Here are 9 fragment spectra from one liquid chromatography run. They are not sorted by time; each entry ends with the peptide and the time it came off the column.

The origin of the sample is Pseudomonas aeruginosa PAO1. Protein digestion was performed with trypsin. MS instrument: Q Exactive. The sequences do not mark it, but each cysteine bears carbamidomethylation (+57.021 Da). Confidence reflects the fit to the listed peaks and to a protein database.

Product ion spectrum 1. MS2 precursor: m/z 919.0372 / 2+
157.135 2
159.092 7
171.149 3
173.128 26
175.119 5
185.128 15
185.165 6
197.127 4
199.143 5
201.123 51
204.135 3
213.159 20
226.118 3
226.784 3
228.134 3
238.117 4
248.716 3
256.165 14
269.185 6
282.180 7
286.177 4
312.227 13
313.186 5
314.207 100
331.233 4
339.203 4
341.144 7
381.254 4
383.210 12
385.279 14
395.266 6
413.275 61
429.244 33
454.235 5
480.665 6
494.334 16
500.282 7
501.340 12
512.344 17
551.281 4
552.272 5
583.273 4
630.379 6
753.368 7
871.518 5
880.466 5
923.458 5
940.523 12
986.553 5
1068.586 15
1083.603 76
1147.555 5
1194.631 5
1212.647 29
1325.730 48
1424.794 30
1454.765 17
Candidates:
#1 SILVVIEPDQLEGLALK: almost certain
Ion assignments: 331.233 [y3] | 501.340 [y5] | 630.379 [y6] | 871.518 [y8] | 986.553 [y9] | 1083.603 [y10] | 1212.647 [y11] | 1325.730 [y12] | 1424.794 [y13] | 201.123 [b2] | 314.207 [b3] | 413.275 [b4] | 512.344 [b5] | 1194.631 [y11-H2O] | 395.266 [b4-H2O] | 494.334 [b5-H2O] | 173.128 [a2] | 385.279 [a4] | 157.135 [int(LA-CO)] | 171.149 [int(VV-CO)] | 185.128 [int(LA)] | 185.165 [int(LV-CO)] | 199.143 [int(VV)] | 213.159 [int(LV)] | 312.227 [int(LVV)] | 341.144 [int(PDQ)] | 583.273 [int(PDQLE)]
tR = 186.9 min

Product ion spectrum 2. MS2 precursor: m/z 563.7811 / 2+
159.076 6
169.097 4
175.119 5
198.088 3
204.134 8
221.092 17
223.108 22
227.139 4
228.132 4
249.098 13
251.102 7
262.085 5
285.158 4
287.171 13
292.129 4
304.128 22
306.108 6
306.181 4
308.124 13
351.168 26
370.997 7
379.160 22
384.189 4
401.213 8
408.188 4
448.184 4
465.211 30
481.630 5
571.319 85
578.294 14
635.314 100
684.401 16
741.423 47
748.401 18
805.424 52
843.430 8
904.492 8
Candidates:
#1 ASYGIGLNM(+15.99)GK: almost certain
Ion assignments: 204.134 [y2] | 351.168 [y3] | 465.211 [y4] | 578.294 [y5] | 635.314 [y6] | 748.401 [y7] | 805.424 [y8] | 159.076 [b2] | 379.160 [b4] | 287.171 [y3-CH4SO] | 401.213 [y4-CH4SO] | 448.184 [y4-NH3] | 571.319 [y6-CH4SO] | 684.401 [y7-CH4SO] | 741.423 [y8-CH4SO] | 904.492 [y9-CH4SO] | 304.128 [b3-H2O] | 221.092 [int(YG)] | 223.108 [int(SY-CO)] | 228.132 [int(LN)] | 251.102 [int(SY)] | 262.085 [int(NM(+15.99))] | 285.158 [int(GLN)] | 308.124 [int(SYG)]
tR = 72.6 min

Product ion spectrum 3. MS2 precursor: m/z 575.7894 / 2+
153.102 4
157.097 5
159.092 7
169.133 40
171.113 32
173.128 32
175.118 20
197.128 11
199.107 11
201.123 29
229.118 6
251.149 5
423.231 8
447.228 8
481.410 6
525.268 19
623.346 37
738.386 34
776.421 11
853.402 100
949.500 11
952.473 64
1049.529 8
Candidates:
#1 TPVDDTVFTR: almost certain
Ion assignments: 175.118 [y1] | 423.231 [y3] | 623.346 [y5] | 738.386 [y6] | 853.402 [y7] | 952.473 [y8] | 1049.529 [y9] | 525.268 [y9(2+)] | 199.107 [b2] | 171.113 [a2] | 169.133 [int(PV-CO)] | 173.128 [int(TV-CO)] | 197.128 [int(PV)] | 201.123 [int(TV)]
tR = 85.0 min

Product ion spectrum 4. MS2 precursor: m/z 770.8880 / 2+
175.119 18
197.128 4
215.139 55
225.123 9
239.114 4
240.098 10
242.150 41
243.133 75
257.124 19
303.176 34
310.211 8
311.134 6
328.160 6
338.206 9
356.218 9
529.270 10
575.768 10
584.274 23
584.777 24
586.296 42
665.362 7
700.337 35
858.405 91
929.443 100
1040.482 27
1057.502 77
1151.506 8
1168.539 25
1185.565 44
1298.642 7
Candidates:
#1 ELIQQASANGPEQR: almost certain
Ion assignments: 175.119 [y1] | 303.176 [y2] | 529.270 [y4] | 586.296 [y5] | 700.337 [y6] | 858.405 [y8] | 929.443 [y9] | 1057.502 [y10] | 1185.565 [y11] | 1298.642 [y12] | 243.133 [b2] | 356.218 [b3] | 1040.482 [y10-NH3] | 1168.539 [y11-NH3] | 584.274 [y11-H2O(2+)] | 584.777 [y11-NH3(2+)] | 225.123 [b2-H2O] | 338.206 [b3-H2O] | 665.362 [b6-H2O] | 215.139 [a2] | 242.150 [int(IQ)] | 257.124 [int(QQ)] | 328.160 [int(QQA)]
tR = 57.9 min

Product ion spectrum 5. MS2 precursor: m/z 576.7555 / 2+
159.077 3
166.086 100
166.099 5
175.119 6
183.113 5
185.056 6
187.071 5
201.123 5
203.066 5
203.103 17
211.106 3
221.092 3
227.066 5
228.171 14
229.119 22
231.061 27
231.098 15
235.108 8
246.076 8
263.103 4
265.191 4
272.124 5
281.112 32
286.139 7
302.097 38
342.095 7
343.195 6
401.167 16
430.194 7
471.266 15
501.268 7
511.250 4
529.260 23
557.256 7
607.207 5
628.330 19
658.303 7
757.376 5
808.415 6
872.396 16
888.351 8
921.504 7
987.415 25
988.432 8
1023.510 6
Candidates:
#1 VKDGEVEDDF: almost certain
Ion assignments: 166.086 [y1] | 281.112 [y2] | 228.171 [b2] | 343.195 [b3] | 529.260 [b5] | 628.330 [b6] | 757.376 [b7] | 872.396 [b8] | 987.415 [b9] | 263.103 [y2-H2O] | 511.250 [b5-H2O] | 501.268 [a5] | 159.077 [int(GE-CO)] | 187.071 [int(GE)] | 201.123 [int(EV-CO)] | 203.066 [int(DD-CO)] | 211.106 [int(EV-H2O)] | 229.119 [int(EV)] | 231.061 [int(DD)] | 286.139 [int(GEV)] | 302.097 [int(DGE)] | 401.167 [int(DGEV)] | 430.194 [int(KDGE)]
tR = 76.2 min

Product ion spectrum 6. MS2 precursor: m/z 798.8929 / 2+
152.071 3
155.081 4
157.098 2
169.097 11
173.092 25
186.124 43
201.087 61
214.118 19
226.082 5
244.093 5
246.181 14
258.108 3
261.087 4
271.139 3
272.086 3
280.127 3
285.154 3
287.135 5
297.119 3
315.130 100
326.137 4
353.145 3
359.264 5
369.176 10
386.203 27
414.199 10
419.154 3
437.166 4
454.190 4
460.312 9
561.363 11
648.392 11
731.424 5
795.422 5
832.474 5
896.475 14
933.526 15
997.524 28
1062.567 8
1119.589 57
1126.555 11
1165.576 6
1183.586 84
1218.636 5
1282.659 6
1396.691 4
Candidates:
#1 AENVGETTM(+15.99)STTLVK: almost certain
Ion assignments: 246.181 [y2] | 359.264 [y3] | 460.312 [y4] | 561.363 [y5] | 648.392 [y6] | 795.422 [y7] | 896.475 [y8] | 997.524 [y9] | 1126.555 [y10] | 1183.586 [y11] | 1282.659 [y12] | 1396.691 [y13] | 201.087 [b2] | 315.130 [b3] | 414.199 [b4] | 731.424 [y7-CH4SO] | 832.474 [y8-CH4SO] | 933.526 [y9-CH4SO] | 1062.567 [y10-CH4SO] | 1119.589 [y11-CH4SO] | 1165.576 [y11-H2O] | 297.119 [b3-H2O] | 454.190 [b5-NH3] | 173.092 [a2] | 287.135 [a3] | 386.203 [a4] | 157.098 [int(VG)] | 186.124 [int(NV-CO)] | 214.118 [int(NV)] | 226.082 [int(EN-H2O)] | 244.093 [int(EN)] | 271.139 [int(NVG)]
tR = 61.9 min

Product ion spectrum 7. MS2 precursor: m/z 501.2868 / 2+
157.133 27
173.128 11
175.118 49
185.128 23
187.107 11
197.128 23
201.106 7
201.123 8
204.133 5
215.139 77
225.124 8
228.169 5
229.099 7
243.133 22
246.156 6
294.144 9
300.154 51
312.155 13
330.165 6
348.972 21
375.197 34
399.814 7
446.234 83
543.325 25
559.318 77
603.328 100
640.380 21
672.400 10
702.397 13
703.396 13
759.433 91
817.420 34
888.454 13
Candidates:
#1 ELSLLAAER: almost certain
Ion assignments: 175.118 [y1] | 375.197 [y3] | 446.234 [y4] | 559.318 [y5] | 672.400 [y6] | 759.433 [y7] | 243.133 [b2] | 330.165 [b3] | 225.124 [b2-H2O] | 312.155 [b3-H2O] | 215.139 [a2] | 173.128 [int(LS-CO)] | 201.123 [int(LS)]
Probably co-isolated: LADVPMLSR/2 at m/z 501.27, with 185.128 [b2] | 300.154 [b3] | 603.328 [y5] | 702.397 [y6] | 817.420 [y7] | 888.454 [y8]
tR = 104.4 min

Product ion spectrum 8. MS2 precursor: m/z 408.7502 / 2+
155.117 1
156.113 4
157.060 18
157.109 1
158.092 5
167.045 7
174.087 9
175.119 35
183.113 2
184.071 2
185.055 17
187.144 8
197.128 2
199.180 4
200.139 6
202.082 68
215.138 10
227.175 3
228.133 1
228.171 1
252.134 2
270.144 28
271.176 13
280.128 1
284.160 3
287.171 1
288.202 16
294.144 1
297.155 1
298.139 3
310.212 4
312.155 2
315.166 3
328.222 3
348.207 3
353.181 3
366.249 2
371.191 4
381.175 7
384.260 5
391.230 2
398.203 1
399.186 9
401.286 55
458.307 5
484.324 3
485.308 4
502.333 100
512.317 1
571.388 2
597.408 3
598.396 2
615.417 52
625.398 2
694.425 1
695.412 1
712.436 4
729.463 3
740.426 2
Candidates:
#1 SNITLLR: almost certain
Ion assignments: 175.119 [y1] | 288.202 [y2] | 401.286 [y3] | 502.333 [y4] | 615.417 [y5] | 729.463 [y6] | 202.082 [b2] | 315.166 [b3] | 157.109 [y1-H2O] | 158.092 [y1-NH3] | 271.176 [y2-NH3] | 384.260 [y3-NH3] | 484.324 [y4-H2O] | 485.308 [y4-NH3] | 597.408 [y5-H2O] | 598.396 [y5-NH3] | 712.436 [y6-NH3] | 184.071 [b2-H2O] | 185.055 [b2-NH3] | 297.155 [b3-H2O] | 298.139 [b3-NH3] | 398.203 [b4-H2O] | 399.186 [b4-NH3] | 174.087 [a2] | 287.171 [a3] | 187.144 [int(IT-CO)] | 197.128 [int(IT-H2O)] | 199.180 [int(LL-CO)] | 200.139 [int(NI-CO)] | 215.138 [int(IT)] | 227.175 [int(LL)] | 228.133 [int(NI)] | 310.212 [int(ITL-H2O)] | 328.222 [int(ITL)]
tR = 79.9 min

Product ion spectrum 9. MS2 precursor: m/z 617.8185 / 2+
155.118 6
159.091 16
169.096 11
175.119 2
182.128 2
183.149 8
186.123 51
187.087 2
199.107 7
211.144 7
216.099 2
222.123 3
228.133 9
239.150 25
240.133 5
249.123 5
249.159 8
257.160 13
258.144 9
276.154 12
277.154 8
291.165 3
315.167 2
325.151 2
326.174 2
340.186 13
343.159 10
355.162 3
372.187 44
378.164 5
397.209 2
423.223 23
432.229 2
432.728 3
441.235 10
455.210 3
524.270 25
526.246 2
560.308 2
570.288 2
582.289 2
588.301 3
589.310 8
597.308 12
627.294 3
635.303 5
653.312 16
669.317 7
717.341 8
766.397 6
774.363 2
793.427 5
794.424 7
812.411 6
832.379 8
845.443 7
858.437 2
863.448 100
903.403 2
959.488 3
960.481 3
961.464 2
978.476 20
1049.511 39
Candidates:
#1 GKADPLETFEK: almost certain
Ion assignments: 276.154 [y2] | 423.223 [y3] | 524.270 [y4] | 653.312 [y5] | 766.397 [y6] | 863.448 [y7] | 432.229 [y7(2+)] | 978.476 [y8] | 1049.511 [y9] | 589.310 [y10(2+)] | 186.123 [b2] | 257.160 [b3] | 372.187 [b4] | 812.411 [b8] | 959.488 [b9] | 258.144 [y2-H2O] | 635.303 [y5-H2O] | 845.443 [y7-H2O] | 169.096 [b2-NH3] | 239.150 [b3-H2O] | 240.133 [b3-NH3] | 355.162 [b4-NH3] | 183.149 [int(PL-CO)] | 211.144 [int(PL)] | 249.123 [int(TF)] | 315.167 [int(KAD)] | 340.186 [int(PLE)] | 378.164 [int(ETF)] | 397.209 [int(ADPL)] | 441.235 [int(PLET)] | 455.210 [int(DPLE)] | 588.301 [int(PLETF)] | 717.341 [int(PLETFE)] | 432.728 [y7(2+)+i]
Probably co-isolated: SGAWYSYQGSK/2 at m/z 617.28, with 216.099 [b3] | 291.165 [y3] | 582.289 [y5] | 669.317 [y6] | 832.379 [y7]
tR = 85.4 min